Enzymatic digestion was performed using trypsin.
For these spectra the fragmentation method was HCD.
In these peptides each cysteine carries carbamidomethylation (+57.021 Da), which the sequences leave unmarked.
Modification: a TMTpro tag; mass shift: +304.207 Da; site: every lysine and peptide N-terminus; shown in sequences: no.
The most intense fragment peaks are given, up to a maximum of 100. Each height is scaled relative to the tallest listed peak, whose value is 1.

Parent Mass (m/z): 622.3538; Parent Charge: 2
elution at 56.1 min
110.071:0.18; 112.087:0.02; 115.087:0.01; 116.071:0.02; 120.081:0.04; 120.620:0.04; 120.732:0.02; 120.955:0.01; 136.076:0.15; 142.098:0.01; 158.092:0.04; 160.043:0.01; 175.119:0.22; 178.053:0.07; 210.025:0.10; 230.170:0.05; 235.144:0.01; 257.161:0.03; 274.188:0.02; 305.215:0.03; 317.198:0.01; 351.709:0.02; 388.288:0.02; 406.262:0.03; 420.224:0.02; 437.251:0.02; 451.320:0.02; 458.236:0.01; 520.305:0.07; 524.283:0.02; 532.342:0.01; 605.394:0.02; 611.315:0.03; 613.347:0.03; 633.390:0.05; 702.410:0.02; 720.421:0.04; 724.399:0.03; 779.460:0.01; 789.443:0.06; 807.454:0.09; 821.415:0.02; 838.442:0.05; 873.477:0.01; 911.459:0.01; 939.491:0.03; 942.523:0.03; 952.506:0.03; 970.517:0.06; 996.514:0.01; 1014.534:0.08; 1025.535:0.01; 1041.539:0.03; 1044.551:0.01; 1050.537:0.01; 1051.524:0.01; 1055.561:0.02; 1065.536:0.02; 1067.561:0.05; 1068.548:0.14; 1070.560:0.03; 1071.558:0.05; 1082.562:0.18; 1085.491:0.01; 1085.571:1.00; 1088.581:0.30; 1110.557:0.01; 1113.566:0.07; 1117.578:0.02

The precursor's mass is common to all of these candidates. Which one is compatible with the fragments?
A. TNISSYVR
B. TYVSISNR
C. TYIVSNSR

Best fit: A
Series b and y, matched ions: 13 for A, 3 for B and 3 for C.

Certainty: confident
Explained peaks: 175.119 y1, 136.076 immonium Y, 807.454 b5, 520.305 b2, 789.443 b5-H2O, 970.517 b6, 633.390 b3, 838.442 y7, 720.421 b4, 158.092 y1-NH3, 611.315 y5, 613.347 parent-H2O²⁺, 952.506 b6-H2O, 305.215 intact tag, 942.523 a6, 257.161 y2-NH3, 724.399 y6, 406.262 b1, 821.415 y7-NH3, 524.283 y4, 605.394 a3, 702.410 b4-H2O, 420.224 y3-NH3, 112.087 immonium R-NH3, 274.188 y2, 437.251 y3, 779.460 a5